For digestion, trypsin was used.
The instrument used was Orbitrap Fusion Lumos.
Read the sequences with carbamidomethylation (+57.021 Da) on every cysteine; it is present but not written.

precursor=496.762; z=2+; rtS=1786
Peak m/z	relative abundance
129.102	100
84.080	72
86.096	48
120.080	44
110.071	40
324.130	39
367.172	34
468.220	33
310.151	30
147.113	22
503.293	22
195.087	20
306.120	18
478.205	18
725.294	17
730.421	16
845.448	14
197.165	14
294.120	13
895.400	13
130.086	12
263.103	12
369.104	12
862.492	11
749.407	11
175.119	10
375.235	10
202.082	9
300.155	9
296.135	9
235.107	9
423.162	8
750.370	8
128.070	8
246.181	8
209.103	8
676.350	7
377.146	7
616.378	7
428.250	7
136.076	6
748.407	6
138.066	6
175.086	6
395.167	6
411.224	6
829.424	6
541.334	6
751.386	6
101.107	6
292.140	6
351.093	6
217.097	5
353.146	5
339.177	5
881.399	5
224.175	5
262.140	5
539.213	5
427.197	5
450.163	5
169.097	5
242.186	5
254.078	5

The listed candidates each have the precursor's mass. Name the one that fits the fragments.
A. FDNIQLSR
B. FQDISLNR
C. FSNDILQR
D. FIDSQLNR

Option A, FDNIQLSR. How many b and y ions does each candidate match? 8 for A, 2 for B, 3 for C and 2 for D.

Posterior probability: 0.99
Identified fragments: 86.096 imm L/I | 120.080 imm F | 503.293 y4 | 730.421 y6 | 845.448 y7 | 263.103 b2 | 175.119 y1 | 375.235 y3 | 235.107 a2 | 377.146 b3 | 616.378 y5